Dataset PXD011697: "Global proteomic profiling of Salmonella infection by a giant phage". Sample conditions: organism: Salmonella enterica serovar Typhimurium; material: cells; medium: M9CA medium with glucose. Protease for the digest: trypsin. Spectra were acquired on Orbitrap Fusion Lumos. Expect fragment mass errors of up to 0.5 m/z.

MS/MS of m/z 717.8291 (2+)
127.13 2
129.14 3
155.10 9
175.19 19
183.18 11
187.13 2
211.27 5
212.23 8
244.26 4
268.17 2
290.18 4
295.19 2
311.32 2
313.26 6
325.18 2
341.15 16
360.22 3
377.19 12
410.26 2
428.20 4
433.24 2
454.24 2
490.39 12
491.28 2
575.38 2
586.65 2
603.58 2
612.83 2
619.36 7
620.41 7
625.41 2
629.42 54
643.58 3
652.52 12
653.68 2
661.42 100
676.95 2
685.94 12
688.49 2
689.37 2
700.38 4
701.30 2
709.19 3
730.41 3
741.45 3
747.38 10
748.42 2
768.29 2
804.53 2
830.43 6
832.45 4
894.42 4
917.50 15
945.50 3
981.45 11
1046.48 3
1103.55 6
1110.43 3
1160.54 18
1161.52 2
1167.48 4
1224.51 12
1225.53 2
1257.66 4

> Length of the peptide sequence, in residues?
Residue count: 13.

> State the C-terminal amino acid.
Arginine [R].

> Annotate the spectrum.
{"y1+": 175.19, "y2+": 290.18, "y3+": 377.19, "y4+": 490.39, "y5+": 619.36, "y6+": 747.38, "y7+": 894.42, "y8+": 981.45, "y9+": 1110.43, "y10+": 1167.48, "y11+": 1224.51, "y12++": 661.42, "b2+": 211.27, "b3+": 268.17, "b4+": 325.18, "b5+": 454.24, "b9+": 945.50, "y3-NH3+": 360.22, "y6-NH3+": 730.41, "y12-H2O++": 652.52, "a2+": 183.18, "a9+": 917.50, "y6+ isotope": 748.42, "y11+ isotope": 1225.53}

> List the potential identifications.
1) IPGGESM[+15.9949]QELSDR - 0.99